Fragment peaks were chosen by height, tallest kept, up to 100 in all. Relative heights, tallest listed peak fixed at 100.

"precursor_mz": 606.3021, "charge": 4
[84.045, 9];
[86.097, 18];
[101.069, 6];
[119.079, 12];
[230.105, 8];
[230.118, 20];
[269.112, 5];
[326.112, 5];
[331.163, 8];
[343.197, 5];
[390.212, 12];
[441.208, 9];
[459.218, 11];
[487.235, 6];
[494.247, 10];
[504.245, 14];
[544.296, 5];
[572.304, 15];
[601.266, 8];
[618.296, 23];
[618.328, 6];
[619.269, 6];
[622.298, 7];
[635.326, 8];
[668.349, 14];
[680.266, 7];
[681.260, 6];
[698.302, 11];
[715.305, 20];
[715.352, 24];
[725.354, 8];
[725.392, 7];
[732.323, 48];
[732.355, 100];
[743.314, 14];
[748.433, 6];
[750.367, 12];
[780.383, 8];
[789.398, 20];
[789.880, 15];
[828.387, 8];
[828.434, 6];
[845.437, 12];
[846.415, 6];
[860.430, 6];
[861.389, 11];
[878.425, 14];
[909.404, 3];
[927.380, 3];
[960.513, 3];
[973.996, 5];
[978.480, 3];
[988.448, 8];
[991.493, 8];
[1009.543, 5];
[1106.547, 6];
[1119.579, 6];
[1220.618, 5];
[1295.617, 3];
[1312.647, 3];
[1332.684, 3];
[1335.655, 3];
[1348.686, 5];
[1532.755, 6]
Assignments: 390.212 is y3, 504.245 is y4, 618.296 is y5, 845.437 is y7, 487.235 is y8++, 230.118 is b2, 331.163 is b3, 459.218 is b4, 572.304 is b5, 828.434 is b7, 1335.655 is b11, 668.349 is b11++, 725.354 is b12++, 789.398 is b13++, 601.266 is y5-NH3, 715.305 is y6-NH3, 828.387 is y7-NH3, 1312.647 is y11-NH3, 441.208 is b4-H2O, 780.383 is b13-H2O++, 343.197 is internal TQL, 84.045 is immonium E-H2O, 86.097 is immonium L/I
Candidate: TQTQLQQQHLENQINNNSQR (prob. 99%)
Chemical formula: C97H160N36O37; Calculated monoisotopic mass: 2421.1745 Da; Matched intensity: 37%; Bonds covered: 11 of 19; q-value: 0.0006; Protein match: Uncharacterized protein YhhA (yhhA, P0ADX7); Protein positions: 60-79; Order not shown by the fragments: T1-Q2, Q8-E11, I14-N15, S18-R20

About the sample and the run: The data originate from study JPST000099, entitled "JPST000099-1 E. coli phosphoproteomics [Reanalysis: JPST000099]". The sample under study is from Escherichia coli. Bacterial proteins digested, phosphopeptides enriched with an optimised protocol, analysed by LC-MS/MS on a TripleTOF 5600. Cleaved with trypsin. Instrument: TripleTOF 5600.